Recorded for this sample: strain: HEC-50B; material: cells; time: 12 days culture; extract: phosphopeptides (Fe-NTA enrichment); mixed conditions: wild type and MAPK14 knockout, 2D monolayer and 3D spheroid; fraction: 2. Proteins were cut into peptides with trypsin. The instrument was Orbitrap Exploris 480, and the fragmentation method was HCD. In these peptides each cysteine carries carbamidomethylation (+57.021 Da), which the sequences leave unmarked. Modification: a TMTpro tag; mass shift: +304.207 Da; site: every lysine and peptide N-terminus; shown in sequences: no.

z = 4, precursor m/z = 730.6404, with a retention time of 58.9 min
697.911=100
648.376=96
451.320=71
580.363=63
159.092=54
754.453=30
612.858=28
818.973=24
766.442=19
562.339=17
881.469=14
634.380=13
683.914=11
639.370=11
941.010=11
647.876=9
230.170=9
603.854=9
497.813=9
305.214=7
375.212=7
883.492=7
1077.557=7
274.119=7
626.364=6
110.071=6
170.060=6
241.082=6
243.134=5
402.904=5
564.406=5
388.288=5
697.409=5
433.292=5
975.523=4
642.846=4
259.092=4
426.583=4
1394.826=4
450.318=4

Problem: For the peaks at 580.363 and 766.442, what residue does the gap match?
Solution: The residue mass of tryptophan (W) is 186.079, which matches the gap of 186.079.

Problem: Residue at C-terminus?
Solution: K, that is, lysine.

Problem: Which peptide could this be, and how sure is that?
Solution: KQEETAVLEEDSADWEK
Assignment confidence: very strong
Could also be: nothing close

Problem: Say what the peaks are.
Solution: 159.092 (immonium W); 241.082 (int. EE-H2O); 243.134 (int. LE); 259.092 (int. EE); 305.214 (whole tag); 375.212 (y3-NH3++); 433.292 (b2++); 451.320 (y1); 497.813 (b3++); 562.339 (b4++); 580.363 (y2); 603.854 (b5-H2O++); 612.858 (b5++); 639.370 (b6-H2O++); 648.376 (b6++); 697.911 (b7++); 754.453 (b8++); 766.442 (y3); 818.973 (b9++); 881.469 (y4); 883.492 (b10++); 941.010 (b11++); 975.523 (b12-H2O++); 1077.557 (b14++); 1394.826 (b7)

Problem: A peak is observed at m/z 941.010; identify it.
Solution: m/z 941.010 is identified as b11++, representing the first 11 residues (KQEETAVLEED), charge 2+.

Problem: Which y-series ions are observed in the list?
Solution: y1, y2, y3 and y4.